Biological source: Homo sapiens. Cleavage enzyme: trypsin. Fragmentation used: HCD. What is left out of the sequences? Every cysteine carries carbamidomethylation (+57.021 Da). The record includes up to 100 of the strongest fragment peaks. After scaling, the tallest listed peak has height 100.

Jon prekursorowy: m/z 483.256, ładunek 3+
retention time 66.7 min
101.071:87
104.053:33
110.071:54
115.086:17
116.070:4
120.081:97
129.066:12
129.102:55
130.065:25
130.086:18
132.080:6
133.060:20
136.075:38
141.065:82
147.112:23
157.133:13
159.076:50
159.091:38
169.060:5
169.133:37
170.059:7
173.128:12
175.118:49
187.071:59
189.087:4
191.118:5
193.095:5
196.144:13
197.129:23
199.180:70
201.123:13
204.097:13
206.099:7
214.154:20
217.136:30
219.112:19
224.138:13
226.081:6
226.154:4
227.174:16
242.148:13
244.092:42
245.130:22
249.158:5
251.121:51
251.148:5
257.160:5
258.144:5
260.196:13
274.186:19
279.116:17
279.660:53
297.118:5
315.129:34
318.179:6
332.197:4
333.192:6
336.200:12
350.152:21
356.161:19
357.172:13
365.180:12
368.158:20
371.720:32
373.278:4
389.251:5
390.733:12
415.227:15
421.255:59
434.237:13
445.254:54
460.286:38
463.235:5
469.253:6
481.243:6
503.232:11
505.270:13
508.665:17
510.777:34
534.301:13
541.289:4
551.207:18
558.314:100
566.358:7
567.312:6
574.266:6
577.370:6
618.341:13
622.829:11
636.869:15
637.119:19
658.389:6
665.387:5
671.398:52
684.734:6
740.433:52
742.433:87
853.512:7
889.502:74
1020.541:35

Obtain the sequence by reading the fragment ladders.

The precursor ion (m/z 483.256, charge 3+) has a neutral mass of 1446.746 Da.

y ions read from the C-terminal end; the starting point is water plus a proton (19.018):
y1 175.118: +156.100 = R
y2 274.186: +99.068 = V
y3 421.255: +147.069 = F
y4 558.314: +137.059 = H
y5 671.398: +113.084 = L/I
y6 742.433: +71.035 = A
y7 889.502: +147.069 = F
y8 1020.541: +131.039 = M
Delta mass, final y ion to intact peptide (MH+): 427.21 = a stretch that the mass alone does not identify

b series, N-terminal end first, starting from the mass of a proton (1.007):
b(n) 187.071: +186.064 = perhaps W, or A + D, or E + G (order unknown)
b(n) 315.129: +128.058 = Q

Between the cleavages of b 315.129 and y 1020.541, by the precursor mass: 113.09 = L/I

Combined: <186.064>QLMFALHFVR. These steps give only the mass of each gap. Any L could be I.

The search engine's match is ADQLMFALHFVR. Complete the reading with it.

Gap 186.064 -> AD (186.064)
The whole peptide comes to 1446.744 Da, against 1446.746 measured.

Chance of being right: 99%
Peak assignments: y4 (558.314); Imm-F (120.081); Imm-Q (101.071); y6 (742.433); y7 (889.502); y3 (421.255); b2 (187.071); Imm-H (110.071); y7^2 (445.254); y4^2 (279.660); y5 (671.398); internal MF-CO (251.121); a2 (159.076); y1 (175.118); internal DQ (244.092); y8 (1020.541); b3 (315.129); y8^2 (510.777); Imm-M (104.053); y6^2 (371.720); internal LM-CO (217.136); internal LM (245.130); internal MFA (350.152); internal QL-CO (214.154); y2 (274.186); internal FA (219.112); internal MF (279.116); internal QL (242.148); y5^2 (336.200); y10-NH3^2 (622.829); internal FALH (469.253); y9^2 (567.312); y2-NH3 (257.160); b3-H2O (297.118); internal FA-CO (191.118); internal LH (251.148); b2-H2O (169.060); internal LMFA (463.235); internal FAL (332.197); y4-NH3 (541.289)